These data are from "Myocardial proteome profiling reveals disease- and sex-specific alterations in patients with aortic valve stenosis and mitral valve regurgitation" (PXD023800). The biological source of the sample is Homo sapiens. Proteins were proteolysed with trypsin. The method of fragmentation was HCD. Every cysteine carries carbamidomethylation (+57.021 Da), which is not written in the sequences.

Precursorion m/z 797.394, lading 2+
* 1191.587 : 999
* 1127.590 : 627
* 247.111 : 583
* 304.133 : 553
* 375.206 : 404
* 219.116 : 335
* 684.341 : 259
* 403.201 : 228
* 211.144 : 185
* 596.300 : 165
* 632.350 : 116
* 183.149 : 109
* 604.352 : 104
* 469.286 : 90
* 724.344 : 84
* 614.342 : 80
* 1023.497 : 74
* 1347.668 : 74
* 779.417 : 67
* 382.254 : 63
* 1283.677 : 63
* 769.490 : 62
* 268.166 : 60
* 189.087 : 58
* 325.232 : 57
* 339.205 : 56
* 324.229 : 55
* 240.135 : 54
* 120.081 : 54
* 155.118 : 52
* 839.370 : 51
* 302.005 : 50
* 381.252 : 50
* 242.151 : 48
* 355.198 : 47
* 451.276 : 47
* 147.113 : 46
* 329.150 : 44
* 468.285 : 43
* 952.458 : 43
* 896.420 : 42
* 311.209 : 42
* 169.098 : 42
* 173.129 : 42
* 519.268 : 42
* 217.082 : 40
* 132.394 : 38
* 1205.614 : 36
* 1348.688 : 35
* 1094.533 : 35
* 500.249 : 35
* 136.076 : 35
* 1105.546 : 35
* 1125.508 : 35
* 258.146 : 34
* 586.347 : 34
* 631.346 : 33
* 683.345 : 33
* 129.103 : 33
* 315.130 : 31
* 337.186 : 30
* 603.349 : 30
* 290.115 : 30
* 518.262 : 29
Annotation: 1191.587 = y11, 1127.590 = y11-CH4SO, 247.111 = b2, 304.133 = b3, 375.206 = a4, 219.116 = a2, 403.201 = b4, 596.300 = y11^2+, 724.344 = y6, 1023.497 = y9, 1347.668 = y13, 1283.677 = y13-CH4SO, 268.166 = int(VPA), 339.205 = b4-CH4SO, 240.135 = b3-CH4SO, 839.370 = y7, 952.458 = y8, 169.098 = int(PA), 1094.533 = y10, 500.249 = b5
Proposed peptide: M[Oxidation]VGVPAALDMM[Oxidation]LTGR, toss-up, 50% / M[Oxidation]VGVPAALDM[Oxidation]MLTGR, toss-up, 45%
Source protein: Trifunctional enzyme subunit alpha, mitochondrial (HADHA, P40939); Location: 191-205; Protein's organism: Homo sapiens; Observed mass: 1592.773 Da